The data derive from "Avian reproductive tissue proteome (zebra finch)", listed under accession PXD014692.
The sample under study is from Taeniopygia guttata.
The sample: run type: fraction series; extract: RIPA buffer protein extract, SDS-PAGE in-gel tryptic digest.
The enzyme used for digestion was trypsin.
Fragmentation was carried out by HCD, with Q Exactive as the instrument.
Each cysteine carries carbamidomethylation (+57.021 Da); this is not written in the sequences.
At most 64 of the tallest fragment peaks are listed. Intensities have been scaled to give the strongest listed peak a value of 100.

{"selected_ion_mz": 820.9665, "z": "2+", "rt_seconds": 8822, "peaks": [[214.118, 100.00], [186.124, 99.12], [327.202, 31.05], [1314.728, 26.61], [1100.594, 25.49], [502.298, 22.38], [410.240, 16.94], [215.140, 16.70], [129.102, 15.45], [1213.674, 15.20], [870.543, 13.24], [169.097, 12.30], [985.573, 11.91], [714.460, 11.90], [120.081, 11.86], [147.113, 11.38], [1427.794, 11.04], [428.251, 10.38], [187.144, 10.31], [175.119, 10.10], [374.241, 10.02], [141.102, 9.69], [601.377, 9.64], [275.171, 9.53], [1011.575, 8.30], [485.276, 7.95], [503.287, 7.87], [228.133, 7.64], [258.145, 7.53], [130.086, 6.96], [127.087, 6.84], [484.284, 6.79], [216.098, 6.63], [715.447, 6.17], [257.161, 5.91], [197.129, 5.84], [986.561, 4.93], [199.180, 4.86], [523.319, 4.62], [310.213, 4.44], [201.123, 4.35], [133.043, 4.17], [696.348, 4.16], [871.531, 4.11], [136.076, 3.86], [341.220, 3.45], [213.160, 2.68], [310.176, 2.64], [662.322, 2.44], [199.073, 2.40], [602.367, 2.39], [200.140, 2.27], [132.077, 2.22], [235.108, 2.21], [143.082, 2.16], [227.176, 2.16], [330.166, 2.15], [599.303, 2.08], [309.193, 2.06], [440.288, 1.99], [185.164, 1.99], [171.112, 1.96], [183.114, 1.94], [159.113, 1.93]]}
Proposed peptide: NVITLDN[Deamidated]GVLVQVQK (98%)
Molecular formula: C72H125N19O24; Error: +2.4 ppm; Backbone bonds with an ion: 12 of 14; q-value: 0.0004; Species: Taeniopygia guttata
Fragment ions:
mz,ion
129.102,y1-18
130.086,y1-17
147.113,y1
185.164,int VI-28
186.124,a2
187.144,int IT-28
197.129,int IT-18
200.140,int VQ-28
213.160,int VI
214.118,b2
215.140,int IT
228.133,int VQ
257.161,y2-18
258.145,y2-17
275.171,y2
309.193,b3-18
310.176,b3-17
327.202,b3
330.166,int TLD
341.220,int LVQ
374.241,y3
410.240,b4-18
428.251,b4
440.288,int VLVQ
484.284,y4-18
485.276,y4-17
502.298,y4
523.319,b5-18
601.377,y5
714.460,y6
870.543,y8
985.573,y9
1100.594,y10
1213.674,y11
1314.728,y12
1427.794,y13